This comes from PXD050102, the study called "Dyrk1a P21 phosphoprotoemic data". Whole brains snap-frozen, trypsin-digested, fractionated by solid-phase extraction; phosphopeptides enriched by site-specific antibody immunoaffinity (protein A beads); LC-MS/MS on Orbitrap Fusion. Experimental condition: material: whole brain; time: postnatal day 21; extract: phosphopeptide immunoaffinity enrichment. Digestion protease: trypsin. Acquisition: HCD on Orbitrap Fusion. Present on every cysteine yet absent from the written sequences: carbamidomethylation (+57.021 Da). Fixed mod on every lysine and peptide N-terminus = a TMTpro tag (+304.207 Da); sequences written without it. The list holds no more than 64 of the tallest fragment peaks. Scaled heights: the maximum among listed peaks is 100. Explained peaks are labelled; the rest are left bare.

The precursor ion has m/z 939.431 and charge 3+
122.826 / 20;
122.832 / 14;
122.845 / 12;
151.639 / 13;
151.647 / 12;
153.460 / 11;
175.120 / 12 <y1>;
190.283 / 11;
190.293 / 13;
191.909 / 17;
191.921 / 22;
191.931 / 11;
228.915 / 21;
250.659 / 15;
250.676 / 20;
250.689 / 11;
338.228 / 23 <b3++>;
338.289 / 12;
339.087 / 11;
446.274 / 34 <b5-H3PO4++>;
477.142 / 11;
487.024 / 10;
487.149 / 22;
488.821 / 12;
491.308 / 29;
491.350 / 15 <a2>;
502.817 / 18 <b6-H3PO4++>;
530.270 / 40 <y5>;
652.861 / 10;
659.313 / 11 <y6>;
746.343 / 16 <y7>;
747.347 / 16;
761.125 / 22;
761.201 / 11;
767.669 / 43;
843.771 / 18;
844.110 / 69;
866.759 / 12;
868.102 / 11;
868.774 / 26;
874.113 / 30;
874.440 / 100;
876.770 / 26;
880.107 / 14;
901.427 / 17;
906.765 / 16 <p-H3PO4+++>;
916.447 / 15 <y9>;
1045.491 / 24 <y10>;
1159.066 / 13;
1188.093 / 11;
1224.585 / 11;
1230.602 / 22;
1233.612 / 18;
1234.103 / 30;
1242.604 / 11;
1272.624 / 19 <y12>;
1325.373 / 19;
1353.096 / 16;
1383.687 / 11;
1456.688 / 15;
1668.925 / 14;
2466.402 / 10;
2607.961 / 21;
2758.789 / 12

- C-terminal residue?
  R = arginine.

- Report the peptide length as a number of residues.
  Residue count: 21.

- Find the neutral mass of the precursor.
  The value is 2815.271 Da, the product of (m/z − 1.00728) and 3.

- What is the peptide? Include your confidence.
  TLRFS[+79.9663]LCS[+79.9663]DNLEGISEGPSNR
Certainty: 95%